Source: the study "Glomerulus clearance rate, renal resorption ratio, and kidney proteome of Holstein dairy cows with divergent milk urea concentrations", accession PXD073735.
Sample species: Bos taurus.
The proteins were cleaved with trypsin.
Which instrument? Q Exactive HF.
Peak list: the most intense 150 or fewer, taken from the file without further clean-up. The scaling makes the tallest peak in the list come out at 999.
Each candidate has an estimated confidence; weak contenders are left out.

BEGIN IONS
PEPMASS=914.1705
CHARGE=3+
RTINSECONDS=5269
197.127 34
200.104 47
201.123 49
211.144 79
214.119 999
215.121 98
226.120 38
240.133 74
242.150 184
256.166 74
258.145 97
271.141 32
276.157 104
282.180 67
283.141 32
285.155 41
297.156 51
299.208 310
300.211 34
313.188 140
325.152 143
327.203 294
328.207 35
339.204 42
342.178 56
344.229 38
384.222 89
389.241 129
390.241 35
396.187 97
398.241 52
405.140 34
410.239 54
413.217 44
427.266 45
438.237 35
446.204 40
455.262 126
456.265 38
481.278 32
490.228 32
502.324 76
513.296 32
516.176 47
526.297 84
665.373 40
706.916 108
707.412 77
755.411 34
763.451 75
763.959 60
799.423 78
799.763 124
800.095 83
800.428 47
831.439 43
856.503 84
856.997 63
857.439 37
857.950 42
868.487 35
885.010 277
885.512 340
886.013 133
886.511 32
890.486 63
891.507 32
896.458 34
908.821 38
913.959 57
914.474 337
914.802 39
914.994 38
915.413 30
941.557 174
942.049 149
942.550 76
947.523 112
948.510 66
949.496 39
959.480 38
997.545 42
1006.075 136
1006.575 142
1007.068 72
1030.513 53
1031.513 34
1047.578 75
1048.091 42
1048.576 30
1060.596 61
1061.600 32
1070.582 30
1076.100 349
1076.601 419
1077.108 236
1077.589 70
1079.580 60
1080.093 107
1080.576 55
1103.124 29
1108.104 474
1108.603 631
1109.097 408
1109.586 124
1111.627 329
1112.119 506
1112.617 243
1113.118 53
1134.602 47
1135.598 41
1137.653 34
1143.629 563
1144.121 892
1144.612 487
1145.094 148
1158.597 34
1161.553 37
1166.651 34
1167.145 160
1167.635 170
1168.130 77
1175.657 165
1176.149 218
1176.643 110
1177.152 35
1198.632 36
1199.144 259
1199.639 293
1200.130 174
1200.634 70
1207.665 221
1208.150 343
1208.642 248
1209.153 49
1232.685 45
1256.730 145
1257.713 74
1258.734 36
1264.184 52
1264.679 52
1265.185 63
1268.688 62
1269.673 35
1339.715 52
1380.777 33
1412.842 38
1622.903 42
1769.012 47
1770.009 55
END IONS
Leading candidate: AAALQAGM(ox)EIGWLRPVIGPQYLLEK (0.99)
Modified residues: oxidation on M8; Chemical formula: C126H202N32O34S; Calculated mass: 2739.4782 Da; Error: +4.2 ppm; Explained intensity: 72%; Backbone bonds with an ion: 18 of 24; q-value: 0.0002; Protein's organism: Bos taurus; Neutral mass: 2739.490 Da; Peptide ends: one end was not made by the enzyme; Residues whose order the peaks leave open: P15-V16, P19-Y21, E24-K25
Annotation: 276.157 = y2; 389.241 = y3; 502.324 = y4; 890.486 = y7; 947.523 = y8; 1060.596 = y9; 1256.730 = y11; 1412.842 = y12; 706.916 = y12^2; 763.451 = y13^2; 856.503 = y14^2; 1769.012 = y15; 885.010 = y15^2; 941.557 = y16^2; 1006.075 = y17^2; 1079.580 = y18^2; 1108.104 = y19^2; 1143.629 = y20^2; 1207.665 = y21^2; 1264.184 = y22^2; 214.119 = b3; 327.203 = b4; 455.262 = b5; 526.297 = b6; 258.145 = y2-18; 997.545 = y17-17^2; 1070.582 = y18-18^2; 1076.100 = y19-64^2; 1111.627 = y20-64^2; 1134.602 = y20-18^2; 1175.657 = y21-64^2; 1198.632 = y21-18^2; 1199.144 = y21-17^2; 438.237 = b5-17; 299.208 = a4; 427.266 = a5; 197.127 = int. PV; 200.104 = int. QA; 226.120 = int. PQ; 242.150 = int. LQ; 256.166 = int. AAL; 283.141 = int. GPQ; 313.188 = int. ALQ; 384.222 = int. AALQ; 390.241 = int. YLL; 446.204 = int. GPQY; 513.296 = int. GWLR; 215.121 = b3 iso1; 300.211 = a4 iso1; 328.207 = b4 iso1; 456.265 = b5 iso1; 707.412 = y12^2 iso1; 763.959 = y13^2 iso1; 856.997 = y14^2 iso1; 885.512 = y15^2 iso1; 886.013 = y15^2 iso2; 886.511 = y15^2 iso3; 1006.575 = y17^2 iso1; 1007.068 = y17^2 iso2; 1061.600 = y9 iso1; 1076.601 = y19-64^2 iso1; 1077.108 = y19-64^2 iso2; 1108.603 = y19^2 iso1; 1109.097 = y19^2 iso2; 1112.119 = y20-64^2 iso1; 1112.617 = y20-64^2 iso2; 1113.118 = y20-64^2 iso3; 1144.121 = y20^2 iso1; 1144.612 = y20^2 iso2; 1176.149 = y21-64^2 iso1; 1176.643 = y21-64^2 iso2; 1177.152 = y21-64^2 iso3; 1199.639 = y21-17^2 iso1; 1200.130 = y21-17^2 iso2; 1200.634 = y21-17^2 iso3; 1264.679 = y22^2 iso1; 1265.185 = y22^2 iso2; 1770.009 = y15 iso1